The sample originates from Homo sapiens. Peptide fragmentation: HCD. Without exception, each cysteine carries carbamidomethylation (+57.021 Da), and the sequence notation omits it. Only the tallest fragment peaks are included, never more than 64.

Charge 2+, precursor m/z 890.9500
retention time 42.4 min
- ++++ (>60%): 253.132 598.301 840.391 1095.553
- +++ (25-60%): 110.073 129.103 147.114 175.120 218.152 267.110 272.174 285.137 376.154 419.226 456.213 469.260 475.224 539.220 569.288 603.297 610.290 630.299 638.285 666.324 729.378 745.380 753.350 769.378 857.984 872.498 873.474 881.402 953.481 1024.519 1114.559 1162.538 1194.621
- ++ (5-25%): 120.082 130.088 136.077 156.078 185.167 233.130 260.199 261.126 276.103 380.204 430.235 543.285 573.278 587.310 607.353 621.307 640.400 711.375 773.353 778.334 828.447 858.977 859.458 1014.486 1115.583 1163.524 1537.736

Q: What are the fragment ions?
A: 156.08 [y1 +H], 253.13 [y2 +P], 666.32 [y7], 753.35 [y8 +S], 840.39 [y9 +S], 953.48 [y10 +L], 1024.52 [y11 +A], 1095.55 [y12 +A], 1194.62 [y13 +V], 587.31 [b6], 828.45 [b9 +VAA], 1115.58 [b12 +LSS], 569.29 [b6-H2O], 185.17 [a2], 110.07 [immonium H]

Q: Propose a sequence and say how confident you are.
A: VLSASEVAALSSPASSAPH
Confidence: high, 90%
Could also be: nothing close

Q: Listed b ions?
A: b6, b9 and b12.

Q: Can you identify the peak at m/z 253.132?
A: What appears at m/z 253.132 is y2, namely the last 2 residues (PH), charge 1+.

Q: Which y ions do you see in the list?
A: y1, y2, y7, y8, y9, y10, y11, y12 and y13.